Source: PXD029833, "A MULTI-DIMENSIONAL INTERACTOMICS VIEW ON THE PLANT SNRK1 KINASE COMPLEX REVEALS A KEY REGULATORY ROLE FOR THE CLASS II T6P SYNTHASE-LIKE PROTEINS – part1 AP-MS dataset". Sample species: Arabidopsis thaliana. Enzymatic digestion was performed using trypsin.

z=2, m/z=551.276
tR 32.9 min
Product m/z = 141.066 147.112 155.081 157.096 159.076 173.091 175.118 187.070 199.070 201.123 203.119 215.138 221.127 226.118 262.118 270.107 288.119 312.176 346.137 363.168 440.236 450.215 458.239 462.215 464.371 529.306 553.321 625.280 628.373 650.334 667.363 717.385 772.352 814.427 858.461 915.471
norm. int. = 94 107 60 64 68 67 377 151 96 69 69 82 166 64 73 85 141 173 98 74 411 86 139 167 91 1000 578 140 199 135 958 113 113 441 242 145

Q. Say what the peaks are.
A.
y1 +R 175.118
y2 +H 312.176
y3 +Q 440.236
y4 +L 553.321
y5 +N 667.363
y6 +F 814.427
y7 +T 915.471
y7^2+ 458.239
b2 +AD 187.070
b3 +T 288.119
y5-NH3 650.334
b3-H2O 270.107
b7-H2O 772.352
a2 159.076
FN internal 262.118

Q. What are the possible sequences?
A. ADTFNLQHR
ID confidence: 99%
Other contenders: none in contention

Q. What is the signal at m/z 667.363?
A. Identity of m/z 667.363: y5 - the last 5 residues (NLQHR), charge 1+.

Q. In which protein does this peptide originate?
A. DNA gyrase subunit A, chloroplastic/mitochondrial (GYRA, Q9CAF6), residues 616 to 624; the same sequence is also encoded elsewhere (other genes: 1).

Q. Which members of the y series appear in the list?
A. y1, y2, y3, y4, y5, y6 and y7.